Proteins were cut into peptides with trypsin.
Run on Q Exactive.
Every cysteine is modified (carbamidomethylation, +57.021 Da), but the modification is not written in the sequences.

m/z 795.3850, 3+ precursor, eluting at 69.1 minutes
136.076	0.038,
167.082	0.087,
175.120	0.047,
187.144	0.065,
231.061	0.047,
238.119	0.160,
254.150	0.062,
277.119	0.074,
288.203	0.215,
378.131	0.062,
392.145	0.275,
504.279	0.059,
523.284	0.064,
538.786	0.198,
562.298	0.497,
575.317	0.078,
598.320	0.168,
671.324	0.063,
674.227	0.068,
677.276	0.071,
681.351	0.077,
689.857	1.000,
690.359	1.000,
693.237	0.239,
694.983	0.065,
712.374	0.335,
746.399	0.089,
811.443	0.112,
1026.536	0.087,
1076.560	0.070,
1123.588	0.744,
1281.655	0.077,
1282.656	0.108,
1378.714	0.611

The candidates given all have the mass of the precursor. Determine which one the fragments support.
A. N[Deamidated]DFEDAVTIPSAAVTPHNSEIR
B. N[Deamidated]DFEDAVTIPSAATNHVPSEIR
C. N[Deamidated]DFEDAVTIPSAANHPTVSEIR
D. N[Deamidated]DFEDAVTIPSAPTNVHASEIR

N[Deamidated]DFEDAVTIPSAPTNVHASEIR (D).

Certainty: 0.98
Labelled peaks: {"175.120": "y1", "231.061": "b2", "277.119": "int(FE)", "288.203": "y2", "378.131": "b3", "392.145": "int(DFE)", "504.279": "y4", "562.298": "y10²⁺", "575.317": "y5", "681.351": "y13-NH3²⁺", "689.857": "y13²⁺", "690.359": "y13²⁺ isotope", "693.237": "b6", "712.374": "y6", "746.399": "y14²⁺", "811.443": "y7", "1026.536": "y9", "1123.588": "y10", "1281.655": "y12", "1282.656": "y12 isotope", "1378.714": "y13"}